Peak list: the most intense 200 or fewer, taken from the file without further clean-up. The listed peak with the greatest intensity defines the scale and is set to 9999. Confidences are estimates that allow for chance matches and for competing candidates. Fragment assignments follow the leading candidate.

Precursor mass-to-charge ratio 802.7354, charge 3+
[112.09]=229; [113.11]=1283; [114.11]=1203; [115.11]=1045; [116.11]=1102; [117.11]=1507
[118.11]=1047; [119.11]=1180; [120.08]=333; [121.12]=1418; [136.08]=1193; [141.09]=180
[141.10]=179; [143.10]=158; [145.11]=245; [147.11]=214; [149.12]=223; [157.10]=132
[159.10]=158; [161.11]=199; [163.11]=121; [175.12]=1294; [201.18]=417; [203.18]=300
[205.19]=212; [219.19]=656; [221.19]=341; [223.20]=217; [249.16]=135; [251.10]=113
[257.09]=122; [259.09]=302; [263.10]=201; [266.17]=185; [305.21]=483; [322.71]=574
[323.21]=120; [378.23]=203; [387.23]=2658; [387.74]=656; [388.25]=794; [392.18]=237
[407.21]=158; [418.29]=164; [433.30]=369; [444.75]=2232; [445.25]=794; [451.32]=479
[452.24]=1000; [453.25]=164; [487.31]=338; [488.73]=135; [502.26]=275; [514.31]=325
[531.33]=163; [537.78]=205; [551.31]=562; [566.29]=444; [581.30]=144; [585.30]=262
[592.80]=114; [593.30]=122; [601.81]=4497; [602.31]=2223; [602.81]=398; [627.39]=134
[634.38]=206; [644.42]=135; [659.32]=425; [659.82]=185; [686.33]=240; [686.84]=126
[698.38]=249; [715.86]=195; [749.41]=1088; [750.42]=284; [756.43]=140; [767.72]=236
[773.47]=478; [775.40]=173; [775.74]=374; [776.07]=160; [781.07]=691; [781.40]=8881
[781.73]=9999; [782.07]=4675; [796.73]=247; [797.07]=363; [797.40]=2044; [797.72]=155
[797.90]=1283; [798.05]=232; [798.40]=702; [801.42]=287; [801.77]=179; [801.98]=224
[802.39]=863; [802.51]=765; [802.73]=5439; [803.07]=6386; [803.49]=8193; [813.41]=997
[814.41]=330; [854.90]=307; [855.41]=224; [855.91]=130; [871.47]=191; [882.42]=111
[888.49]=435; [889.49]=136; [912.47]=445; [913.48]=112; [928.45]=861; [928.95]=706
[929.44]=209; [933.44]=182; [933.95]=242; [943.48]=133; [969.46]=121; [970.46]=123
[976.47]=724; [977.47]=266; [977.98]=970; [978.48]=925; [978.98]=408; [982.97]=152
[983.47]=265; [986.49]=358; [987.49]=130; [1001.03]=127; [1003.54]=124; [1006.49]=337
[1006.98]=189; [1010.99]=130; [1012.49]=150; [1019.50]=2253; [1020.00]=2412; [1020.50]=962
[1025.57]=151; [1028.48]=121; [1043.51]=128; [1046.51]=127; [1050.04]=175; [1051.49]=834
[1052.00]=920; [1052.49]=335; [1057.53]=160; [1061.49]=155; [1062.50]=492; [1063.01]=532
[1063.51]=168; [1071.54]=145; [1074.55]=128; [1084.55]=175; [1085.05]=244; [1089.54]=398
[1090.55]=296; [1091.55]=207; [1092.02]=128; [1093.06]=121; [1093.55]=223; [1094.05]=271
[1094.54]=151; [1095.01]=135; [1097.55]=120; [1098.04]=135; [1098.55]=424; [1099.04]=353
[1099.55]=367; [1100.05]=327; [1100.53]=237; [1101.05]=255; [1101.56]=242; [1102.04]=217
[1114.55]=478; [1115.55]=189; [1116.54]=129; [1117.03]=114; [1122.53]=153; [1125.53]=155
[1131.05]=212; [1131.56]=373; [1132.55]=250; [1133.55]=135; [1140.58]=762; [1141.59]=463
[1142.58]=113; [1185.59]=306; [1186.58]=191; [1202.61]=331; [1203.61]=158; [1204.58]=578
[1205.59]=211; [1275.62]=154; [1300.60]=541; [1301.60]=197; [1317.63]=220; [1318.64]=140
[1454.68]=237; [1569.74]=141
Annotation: 112.09 [immonium R-17], 113.11 [reporter], 114.11 [reporter], 115.11 [reporter], 116.11 [reporter], 117.11 [reporter], 118.11 [reporter], 119.11 [reporter], 121.12 [reporter], 136.08 [immonium Y], 175.12 [y1], 263.10 [int. FD], 266.17 [y4(2+)], 322.71 [y5(2+)], 378.23 [y6-18(2+)], 387.23 [y6(2+)], 387.74 [y6(2+) 13C], 392.18 [int. DYL], 444.75 [y7(2+)], 445.25 [y7(2+) 13C], 452.24 [b1], 453.25 [b1 13C], 487.31 [b2-64], 502.26 [y8(2+)], 514.31 [y4-17], 531.33 [y4], 537.78 [y9(2+)], 551.31 [b2], 566.29 [y10(2+)], 592.80 [y11-18(2+)], 593.30 [y11-17(2+)], 601.81 [y11(2+)], 602.31 [y11(2+) 13C], 602.81 [y11(2+) 13C2], 627.39 [y5-17], 644.42 [y5], 659.32 [y12(2+)], 659.82 [y12(2+) 13C], 698.38 [b3], 715.86 [y13(2+)], 749.41 [b4-64], 750.42 [b4-64 13C], 756.43 [y6-17], 773.47 [y6], 781.40 [parent-64(3+)], 781.73 [parent-64(3+) 13C], 782.07 [parent-64(3+) 13C2], 796.73 [parent-18(3+)], 797.07 [parent-18(3+) 13C], 797.40 [y14(2+)], 797.90 [y14(2+) 13C], 798.40 [y14(2+) 13C2], 802.73 [parent(3+)], 803.07 [parent(3+) 13C], 813.41 [b4], 814.41 [b4 13C], 854.90 [y15(2+)], 855.41 [y15(2+) 13C], 855.91 [y15(2+) 13C2], 871.47 [y7-17], 888.49 [y7], 889.49 [y7 13C], 912.47 [b5-64], 928.45 [y16(2+)], 928.95 [y16(2+) 13C], 929.44 [y16(2+) 13C2], 969.46 [y17-17(2+)], 976.47 [b5], 977.98 [y17(2+)], 978.48 [y17(2+) 13C], 978.98 [y17(2+) 13C2], 986.49 [y8-17], 987.49 [y8-17 13C], 1057.53 [y9-17], 1071.54 [b6-18], 1074.55 [y9], 1089.54 [b6], 1090.55 [b6 13C], 1091.55 [b6 13C2], 1114.55 [y10-17], 1115.55 [y10-17 13C], 1131.56 [y10], 1140.58 [b7-64], 1141.59 [b7-64 13C], 1185.59 [y11-17], 1202.61 [y11], 1203.61 [y11 13C], 1204.58 [b7], 1205.59 [b7 13C], 1275.62 [b8], 1300.60 [y12-17], 1301.60 [y12-17 13C], 1317.63 [y12], 1318.64 [y12 13C], 1569.74 [b12-64]
Proposed peptides:
#1 [+304.2054]-M[+15.9949]VFDYLDAGADDEISLRR: confident, 99%
Formula: C97[13C]7H164N27[15N]O35S
Theoretical neutral mass: 2405.1840 Da
Precursor mass error: +0.2 ppm
Bond coverage: 15 of 17
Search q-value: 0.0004
Organism: Phaeodactylum tricornutum
Observed mass: 2405.184 Da
Stretches of unproven order: S15-R17

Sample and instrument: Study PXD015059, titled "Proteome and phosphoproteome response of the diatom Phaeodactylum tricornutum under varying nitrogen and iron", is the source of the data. organism=Phaeodactylum tricornutum. Experimental condition: material: cells. Digestion enzyme: trypsin. Acquired on LTQ Orbitrap Velos.